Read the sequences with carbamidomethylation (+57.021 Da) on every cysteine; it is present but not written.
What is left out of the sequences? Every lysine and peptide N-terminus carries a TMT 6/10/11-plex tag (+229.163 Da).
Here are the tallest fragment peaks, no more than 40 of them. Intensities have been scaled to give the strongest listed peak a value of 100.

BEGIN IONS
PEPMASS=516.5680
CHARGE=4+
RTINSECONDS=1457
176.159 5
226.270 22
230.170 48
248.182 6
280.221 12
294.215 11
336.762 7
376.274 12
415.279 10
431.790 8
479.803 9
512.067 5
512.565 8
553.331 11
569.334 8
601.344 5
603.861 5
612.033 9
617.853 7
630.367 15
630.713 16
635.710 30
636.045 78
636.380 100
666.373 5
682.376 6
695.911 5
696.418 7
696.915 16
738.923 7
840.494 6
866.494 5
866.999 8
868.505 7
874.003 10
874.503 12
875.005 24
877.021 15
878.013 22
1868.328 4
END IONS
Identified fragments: tag ion = 230.170; b1++ = 294.215; y1 = 376.274; b3++ = 415.279; y3++ = 431.790; b4++ = 479.803; p-H2O++++ = 512.067; y5++ = 553.331; b6++ = 601.344; y6++ = 617.853; y7++ = 682.376; y8++ = 738.923
Top candidate: KLEENEEKK
Est. probability: 99%
PTMs: only the fixed ones
Chemical formula: C80[13C]16H163N17[15N]4O27
Monoisotopic mass: 2062.2445 Da
Bonds covered: 6 of 8
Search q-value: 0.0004
From protein: FERM domain-containing protein 6 (FRMD6, Q96NE9)
Position in protein: 336-344
Measured neutral mass: 2062.243 Da

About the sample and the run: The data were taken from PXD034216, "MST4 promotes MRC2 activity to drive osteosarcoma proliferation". Sample origin: Homo sapiens. Sample details: strain: SaOS-2; material: osteosarcoma cells; tmt mix: MST4 overexpression and empty vector control, three replicates each. enzyme=trypsin. MS/MS on Orbitrap Fusion, fragmentation by HCD.